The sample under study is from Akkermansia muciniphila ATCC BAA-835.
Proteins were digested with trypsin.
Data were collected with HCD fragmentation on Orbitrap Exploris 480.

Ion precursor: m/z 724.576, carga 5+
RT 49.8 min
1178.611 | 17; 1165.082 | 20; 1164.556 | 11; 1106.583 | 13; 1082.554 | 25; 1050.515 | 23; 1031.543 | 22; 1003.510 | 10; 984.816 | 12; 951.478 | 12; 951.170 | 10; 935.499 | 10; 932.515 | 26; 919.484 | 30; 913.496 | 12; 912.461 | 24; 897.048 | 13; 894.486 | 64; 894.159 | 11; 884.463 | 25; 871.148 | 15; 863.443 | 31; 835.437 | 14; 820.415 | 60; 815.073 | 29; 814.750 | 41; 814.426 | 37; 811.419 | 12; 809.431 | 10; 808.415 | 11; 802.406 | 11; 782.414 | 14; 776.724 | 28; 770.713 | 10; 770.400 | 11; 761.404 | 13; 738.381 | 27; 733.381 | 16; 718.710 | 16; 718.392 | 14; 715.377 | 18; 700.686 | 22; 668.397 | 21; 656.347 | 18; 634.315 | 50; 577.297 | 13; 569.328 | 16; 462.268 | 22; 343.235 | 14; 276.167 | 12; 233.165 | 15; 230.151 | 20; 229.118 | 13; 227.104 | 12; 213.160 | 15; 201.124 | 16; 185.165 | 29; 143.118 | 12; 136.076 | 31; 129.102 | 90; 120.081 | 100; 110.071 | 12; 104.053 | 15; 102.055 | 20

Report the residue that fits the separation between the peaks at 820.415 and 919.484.
The two peaks differ by 99.069; this matches valine (V), residue mass 99.068.

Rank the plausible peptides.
{"TKLPEVTDFFIDLGMSKEEVEKYVSVGDSVTR": "firm, 99%"}

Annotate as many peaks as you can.
102.055  immonium E
104.053  immonium M
120.081  immonium F
136.076  immonium Y
201.124  int(VT)
227.104  int(PE)
229.118  int(EV)
230.151  b2
276.167  y2
343.235  b3
462.268  y4
569.328  b5
577.297  y5
634.315  y6
668.397  b6
700.686  y19^3+
715.377  y7-H2O
733.381  y7
738.381  y20^3+
776.724  y21^3+
802.406  y8-H2O
814.426  y22^3+
820.415  y8
863.443  y23^3+
884.463  b8
912.461  y24^3+
919.484  y9
1031.543  b9
1050.515  y19^2+
1082.554  y10
1164.556  y21^2+
1178.611  b10

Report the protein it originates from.
Peptidase M42 family protein (Amuc_0867, B2UQG5), residues 124 to 155.

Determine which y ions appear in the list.
y2, y4, y5, y6, y7, y8, y9, y10, y19, y20, y21, y22, y23 and y24.